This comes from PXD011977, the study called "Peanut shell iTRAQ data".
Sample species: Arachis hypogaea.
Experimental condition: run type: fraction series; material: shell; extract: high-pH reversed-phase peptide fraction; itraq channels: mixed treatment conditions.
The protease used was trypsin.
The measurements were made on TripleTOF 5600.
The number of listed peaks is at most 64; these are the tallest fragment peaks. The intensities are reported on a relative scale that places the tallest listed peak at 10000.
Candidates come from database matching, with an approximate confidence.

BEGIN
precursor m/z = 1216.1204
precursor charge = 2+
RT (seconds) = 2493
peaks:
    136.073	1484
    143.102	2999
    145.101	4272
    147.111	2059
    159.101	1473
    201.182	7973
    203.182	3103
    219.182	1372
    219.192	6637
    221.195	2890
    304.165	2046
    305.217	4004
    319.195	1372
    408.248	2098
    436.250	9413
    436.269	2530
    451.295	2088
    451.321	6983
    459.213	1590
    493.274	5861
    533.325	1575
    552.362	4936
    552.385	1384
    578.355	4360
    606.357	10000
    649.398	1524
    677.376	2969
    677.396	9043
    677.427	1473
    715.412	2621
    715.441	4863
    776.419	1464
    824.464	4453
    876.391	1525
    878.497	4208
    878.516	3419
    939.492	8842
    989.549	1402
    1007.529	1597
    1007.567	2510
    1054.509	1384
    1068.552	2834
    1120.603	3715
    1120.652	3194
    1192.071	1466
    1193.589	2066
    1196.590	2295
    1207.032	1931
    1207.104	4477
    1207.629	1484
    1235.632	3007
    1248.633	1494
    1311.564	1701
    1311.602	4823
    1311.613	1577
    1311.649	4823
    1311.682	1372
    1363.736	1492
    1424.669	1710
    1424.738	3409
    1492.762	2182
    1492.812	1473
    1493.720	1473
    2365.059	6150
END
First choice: (itraq8)-MGLAFDEQDLEYYTK(itraq8)
How sure: 0.99
Molecular formula: C96[13C]14H167N23[15N]2O34S
Monoisotopic mass: 2430.2238 Da
Matched intensity: 48%
Bond coverage: 14 of 14
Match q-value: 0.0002
Peak assignments: {"136.073": "Imm-Y", "436.250": "b1", "451.321": "y1", "493.274": "b2", "552.362": "y2", "578.355": "a3", "606.357": "b3", "649.398": "a4", "677.396": "b4", "715.441": "y3", "824.464": "b5", "878.497": "y4", "939.492": "b6", "1007.529": "y5", "1068.552": "b7", "1120.603": "y6", "1196.590": "b8", "1207.104": "precursor-H2O++", "1207.629": "precursor-NH3++", "1235.632": "y7", "1311.613": "b9", "1492.762": "y9"}